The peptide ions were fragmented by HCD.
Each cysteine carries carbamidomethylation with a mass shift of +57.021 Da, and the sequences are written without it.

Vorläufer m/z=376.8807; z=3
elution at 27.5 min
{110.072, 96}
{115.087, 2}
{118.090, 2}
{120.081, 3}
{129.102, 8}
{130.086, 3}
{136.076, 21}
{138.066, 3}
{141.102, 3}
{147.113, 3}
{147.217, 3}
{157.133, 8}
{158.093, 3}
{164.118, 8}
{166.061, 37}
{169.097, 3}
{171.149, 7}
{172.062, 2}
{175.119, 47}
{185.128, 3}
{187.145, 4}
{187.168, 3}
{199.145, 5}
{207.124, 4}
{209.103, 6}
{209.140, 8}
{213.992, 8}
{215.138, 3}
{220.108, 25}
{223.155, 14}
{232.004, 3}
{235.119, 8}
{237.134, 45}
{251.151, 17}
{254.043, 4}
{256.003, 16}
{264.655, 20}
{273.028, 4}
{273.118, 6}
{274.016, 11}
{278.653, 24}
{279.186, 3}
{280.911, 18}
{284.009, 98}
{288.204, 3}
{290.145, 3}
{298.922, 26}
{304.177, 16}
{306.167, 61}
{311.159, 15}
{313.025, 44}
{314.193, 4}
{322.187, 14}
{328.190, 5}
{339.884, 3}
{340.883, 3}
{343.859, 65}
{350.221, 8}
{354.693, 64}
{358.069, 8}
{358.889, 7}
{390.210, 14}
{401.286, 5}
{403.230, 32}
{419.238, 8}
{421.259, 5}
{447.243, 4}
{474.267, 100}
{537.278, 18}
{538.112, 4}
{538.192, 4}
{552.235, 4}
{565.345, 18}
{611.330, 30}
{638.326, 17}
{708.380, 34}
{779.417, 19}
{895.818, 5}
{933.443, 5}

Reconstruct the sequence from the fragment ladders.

Given a precursor m/z of 376.8807 and a charge of 3+, the neutral mass equals 1127.620 Da.

From the C-terminus, the y series, with water plus one proton (19.018) as its origin:
y1 175.119: +156.101 = R
y2 290.145: +115.026 = D
y3 403.230: +113.085 = L/I
y4 474.267: +71.037 = A
y5 611.330: +137.063 = H
y6 708.380: +97.050 = P
y7 779.417: +71.037 = A
Remainder from the last y ion to MH+: 349.21 = a gap that this step does not resolve

b ladder as read from the N-terminus, with a proton (1.007) as the base:
b2 237.134: +236.127 = a gap consistent with H + V
b3 350.221: +113.087 = L/I
b4 421.259: +71.038 = A

Sequence with mass gaps: <236.127>LAPHALDR. Any L could be I.

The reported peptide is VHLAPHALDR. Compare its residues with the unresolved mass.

VH accounts for the 236.127 gap (calc. 236.127).
The peptide's calculated mass is 1127.620 Da.

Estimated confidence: 99%
Interpreted peaks: y4 at 474.267 | immonium H at 110.072 | y9 3+ at 343.859 | y6 2+ at 354.693 | y5 2+ at 306.167 | y1 at 175.119 | b2 at 237.134 | y6 at 708.380 | y3 at 403.230 | y5 at 611.330 | y7 at 779.417 | internal HL at 251.151 | internal HLA at 322.187 | y7 2+ at 390.210 | internal HL-CO at 223.155 | b3 at 350.221 | internal HLAP at 419.238 | a2 at 209.140 | internal LA-CO at 157.133 | internal PH at 235.119 | internal HA at 209.103 | y2-NH3 at 273.118 | b6 2+ at 328.190 | b4 at 421.259 | internal PH-CO at 207.124 | internal LA at 185.128 | y2 at 290.145 | y1-NH3 at 158.093 | internal AP at 169.097 | internal AP-CO at 141.102